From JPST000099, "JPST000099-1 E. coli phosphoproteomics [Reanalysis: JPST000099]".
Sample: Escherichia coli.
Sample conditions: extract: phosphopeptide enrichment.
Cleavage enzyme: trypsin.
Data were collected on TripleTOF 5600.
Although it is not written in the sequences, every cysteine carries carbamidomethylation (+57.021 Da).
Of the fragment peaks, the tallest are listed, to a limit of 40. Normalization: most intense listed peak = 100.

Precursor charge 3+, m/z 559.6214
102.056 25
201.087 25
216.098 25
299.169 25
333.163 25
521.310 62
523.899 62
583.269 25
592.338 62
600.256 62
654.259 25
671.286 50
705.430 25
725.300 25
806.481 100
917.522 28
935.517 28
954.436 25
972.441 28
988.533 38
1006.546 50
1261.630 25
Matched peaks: 521.310: y4, 592.338: y5 +A, 705.430: y6 +L, 806.481: y7 +T, 935.517: y8 +E, 1006.546: y9 +A, 600.256: b5, 671.286: b6 +A, 972.441: b9 +AET, 917.522: y8-H2O, 988.533: y9-H2O, 725.300: b7-NH3, 216.098: a2, 201.087: internal EA, 299.169: internal LAN, 102.056: imm E
Peptide candidates:
#1 NELNEAAETLANFLK - 99%
Mods: none | Precursor error: +0.4 ppm | Explained intensity: 78% | Measured neutral mass: 1675.842 Da | Order not shown by the fragments: N1-E5, N12-K15